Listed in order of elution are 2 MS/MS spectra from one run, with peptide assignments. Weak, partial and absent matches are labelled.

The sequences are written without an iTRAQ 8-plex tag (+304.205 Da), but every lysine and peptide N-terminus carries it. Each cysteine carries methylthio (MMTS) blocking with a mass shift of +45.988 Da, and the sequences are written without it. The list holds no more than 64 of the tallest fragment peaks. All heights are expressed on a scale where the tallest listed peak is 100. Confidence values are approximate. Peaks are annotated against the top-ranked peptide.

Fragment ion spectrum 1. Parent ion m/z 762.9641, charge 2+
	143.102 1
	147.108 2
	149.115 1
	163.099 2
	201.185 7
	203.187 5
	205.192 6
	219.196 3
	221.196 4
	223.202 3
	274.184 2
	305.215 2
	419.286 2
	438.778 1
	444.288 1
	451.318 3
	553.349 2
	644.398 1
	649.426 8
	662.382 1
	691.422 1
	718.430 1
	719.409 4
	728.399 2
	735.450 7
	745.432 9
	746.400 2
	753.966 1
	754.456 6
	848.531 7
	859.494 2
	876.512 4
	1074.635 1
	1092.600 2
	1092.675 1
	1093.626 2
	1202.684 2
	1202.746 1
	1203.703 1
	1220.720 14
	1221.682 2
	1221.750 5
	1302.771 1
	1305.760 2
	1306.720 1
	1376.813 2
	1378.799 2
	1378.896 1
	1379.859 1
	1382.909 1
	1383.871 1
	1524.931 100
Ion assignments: y1 (451.318), y3 (649.426), b3 (662.382), b5 (876.512), b7 (1074.635), b4-H2O (745.432), b4-NH3 (746.400), b5-NH3 (859.494), p-H2O++ (753.966), p-NH3++ (754.456), p (1524.931), tag ion (305.215)
Top candidate: RNSTIPTK
Match confidence: probable, 85%

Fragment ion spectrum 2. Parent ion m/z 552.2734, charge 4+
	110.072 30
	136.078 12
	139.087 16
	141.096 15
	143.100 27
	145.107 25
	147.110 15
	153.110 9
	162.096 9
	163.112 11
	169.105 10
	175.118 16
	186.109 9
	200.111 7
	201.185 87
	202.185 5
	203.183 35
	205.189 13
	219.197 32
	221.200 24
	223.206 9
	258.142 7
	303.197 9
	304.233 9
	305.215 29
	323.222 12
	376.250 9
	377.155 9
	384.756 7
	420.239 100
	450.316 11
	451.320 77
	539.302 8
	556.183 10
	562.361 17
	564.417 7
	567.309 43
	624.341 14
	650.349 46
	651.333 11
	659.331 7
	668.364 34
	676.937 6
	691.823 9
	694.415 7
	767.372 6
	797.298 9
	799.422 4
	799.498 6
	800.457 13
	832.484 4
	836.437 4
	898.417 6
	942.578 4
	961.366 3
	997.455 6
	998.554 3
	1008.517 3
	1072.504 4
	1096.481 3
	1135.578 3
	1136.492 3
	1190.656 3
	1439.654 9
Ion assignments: y1 (451.320), y3 (694.415), y10 (1439.654), b1 (420.239), b2 (567.309), b3 (668.364), y2-NH3 (562.361), b3-H2O (650.349), b5-H2O (836.437), immonium H (110.072), tag ion (305.215)
Top candidate: DFTVSAMHGDM(+15.99)DQK
Match confidence: possible, 50%
Close rivals: DFTVSAM(+15.99)HGDMDQK, possible, 40%
The fragments leave the site open.

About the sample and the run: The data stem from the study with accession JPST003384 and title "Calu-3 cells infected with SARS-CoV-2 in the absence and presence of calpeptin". Origin (species): Homo sapiens. Sample details: strain: Calu-3; material: cells. For digestion, trypsin was used. Instrument of acquisition: TripleTOF 5600.